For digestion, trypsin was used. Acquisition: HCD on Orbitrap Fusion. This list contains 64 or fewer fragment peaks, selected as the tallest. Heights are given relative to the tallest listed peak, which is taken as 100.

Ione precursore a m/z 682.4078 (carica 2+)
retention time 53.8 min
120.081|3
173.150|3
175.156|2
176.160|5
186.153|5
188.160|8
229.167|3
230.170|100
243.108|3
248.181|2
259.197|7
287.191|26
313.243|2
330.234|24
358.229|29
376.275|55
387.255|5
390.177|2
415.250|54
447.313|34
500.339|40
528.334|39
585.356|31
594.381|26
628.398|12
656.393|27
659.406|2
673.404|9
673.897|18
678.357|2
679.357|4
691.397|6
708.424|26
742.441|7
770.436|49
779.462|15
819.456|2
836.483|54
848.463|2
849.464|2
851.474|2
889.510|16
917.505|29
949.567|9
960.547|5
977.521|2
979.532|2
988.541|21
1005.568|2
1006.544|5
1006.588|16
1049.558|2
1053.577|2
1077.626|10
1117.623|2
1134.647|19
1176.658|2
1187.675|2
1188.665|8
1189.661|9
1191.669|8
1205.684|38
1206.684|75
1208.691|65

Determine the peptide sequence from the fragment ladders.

The precursor has m/z 682.4078 and charge 2+, which gives a neutral mass of 1362.801 Da.

The y series goes from the C-terminus, and its starting value is water plus a proton (19.018):
y1 376.275: +357.257 = K(+229.16)
y2 447.313: +71.038 = A
y3 594.381: +147.068 = F
y4 708.424: +114.043 = N
y5 779.462: +71.038 = A
y6 836.483: +57.021 = G
y7 949.567: +113.084 = L/I
y8 1006.588: +57.021 = G
y9 1077.626: +71.038 = A
The last y ion falls 286.18 short of MH+, which corresponds to G with the terminal +229.16

The b series goes from the N-terminus, and its starting value is a proton (1.007):
b1 287.191: +286.184 = G with the terminal +229.16
b2 358.229: +71.038 = A
b3 415.250: +57.021 = G
b4 528.334: +113.084 = L/I
b5 585.356: +57.022 = G
b6 656.393: +71.037 = A
b7 770.436: +114.043 = N
b8 917.505: +147.069 = F
b9 988.541: +71.036 = A
Remaining mass between the last b ion and MH+ - H2O: 357.26 = K(+229.16)

Record: peptide [TMT6plex]-GAGIGANFAK[TMT6plex], matched; mass 1362.803 Da, calculated. The masses do not tell L from I, so that choice is not read from the ladders.

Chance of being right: 99%
Annotated peaks:
mz,ion
230.170,cleaved tag
376.275,y1
415.250,b3
836.483,y6
770.436,b7
500.339,a4
528.334,b4
447.313,y2
585.356,b5
917.505,b8
358.229,b2
656.393,b6
708.424,y4
594.381,y3
287.191,b1
330.234,a2
988.541,b9
673.897,prec-17(2+)
889.510,a8
1006.588,y8
779.462,y5
628.398,a6
1077.626,y9
949.567,y7
673.404,prec-18(2+)
259.197,a1
742.441,a7
691.397,y4-17
387.255,a3
960.547,a9
120.081,imm. F
243.108,int GAN
390.177,int GANF
819.456,y6-17